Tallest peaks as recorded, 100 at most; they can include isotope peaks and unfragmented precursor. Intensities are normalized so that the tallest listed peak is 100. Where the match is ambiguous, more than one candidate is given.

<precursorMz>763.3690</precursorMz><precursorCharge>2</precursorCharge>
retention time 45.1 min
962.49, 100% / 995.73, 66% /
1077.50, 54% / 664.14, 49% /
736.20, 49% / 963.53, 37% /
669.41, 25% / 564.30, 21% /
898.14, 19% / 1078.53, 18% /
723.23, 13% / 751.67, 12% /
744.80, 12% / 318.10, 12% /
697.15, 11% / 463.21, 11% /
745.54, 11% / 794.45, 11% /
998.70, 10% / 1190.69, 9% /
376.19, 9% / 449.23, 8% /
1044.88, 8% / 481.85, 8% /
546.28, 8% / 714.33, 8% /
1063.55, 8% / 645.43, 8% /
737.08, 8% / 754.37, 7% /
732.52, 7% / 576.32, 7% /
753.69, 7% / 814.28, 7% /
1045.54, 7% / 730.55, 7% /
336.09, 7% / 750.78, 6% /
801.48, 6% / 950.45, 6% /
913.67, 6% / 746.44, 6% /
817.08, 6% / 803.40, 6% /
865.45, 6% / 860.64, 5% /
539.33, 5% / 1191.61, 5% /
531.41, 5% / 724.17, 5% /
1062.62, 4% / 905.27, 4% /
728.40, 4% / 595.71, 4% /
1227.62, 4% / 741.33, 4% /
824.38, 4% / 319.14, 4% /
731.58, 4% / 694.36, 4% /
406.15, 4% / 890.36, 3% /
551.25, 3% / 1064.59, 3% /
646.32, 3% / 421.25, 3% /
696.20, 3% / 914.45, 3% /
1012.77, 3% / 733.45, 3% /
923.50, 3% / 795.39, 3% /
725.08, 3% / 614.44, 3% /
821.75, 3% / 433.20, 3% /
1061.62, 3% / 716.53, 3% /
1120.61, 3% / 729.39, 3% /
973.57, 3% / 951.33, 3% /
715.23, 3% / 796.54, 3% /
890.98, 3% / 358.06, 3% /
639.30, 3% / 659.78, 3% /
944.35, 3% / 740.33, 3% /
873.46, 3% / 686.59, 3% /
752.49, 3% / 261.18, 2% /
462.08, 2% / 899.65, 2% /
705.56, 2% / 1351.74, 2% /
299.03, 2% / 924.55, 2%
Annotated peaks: b3-H2O = 318.10; b3 = 336.09; y4 = 406.15; a4 = 421.25; b4 = 449.23; y5 = 463.21; y10(2+) = 481.85; b5-H2O = 546.28; b5 = 564.30; y6 = 576.32; y13(2+) = 669.41; b7-H2O = 714.33; b7-H2O+i = 715.23; y7 = 723.23; y7+i = 724.17; y8 = 794.45; y8+i = 795.39; b8 = 803.40; y9 = 865.45; b9 = 950.45; b9+i = 951.33; y10 = 962.49; y10+i = 963.53; b10-H2O = 1045.54; b10 = 1063.55; b10+i = 1064.59; y11 = 1077.50; y11+i = 1078.53; b11 = 1120.61; y12 = 1190.69; y12+i = 1191.61; b14 = 1351.74
Best match: STFIDPAAM[+15.9949]IGSGSR [99%]
Formula: C64H104N18O23S | Monoisotopic mass: 1524.7242 Da | Precursor mass error: -0.5 ppm | Intensity explained: 47% | Backbone bonds with an ion: 11 of 14 | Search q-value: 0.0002 | Precursor neutral mass: 1524.723 Da

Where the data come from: Sample conditions: run type: fraction series; organism: Methanosaeta and Candidatus Velamenicoccus archaeovorus (enrichment culture); material: cells; medium: methanogenic medium with limonene as carbon source; extract: 10 000 S pellet (10kS cells); fraction: gel slice 02. Peptides were produced with trypsin as the protease. Fragmentation by CID; spectra measured on LTQ Orbitrap Velos. Fragment masses are of low resolution, good to about 0.5 m/z.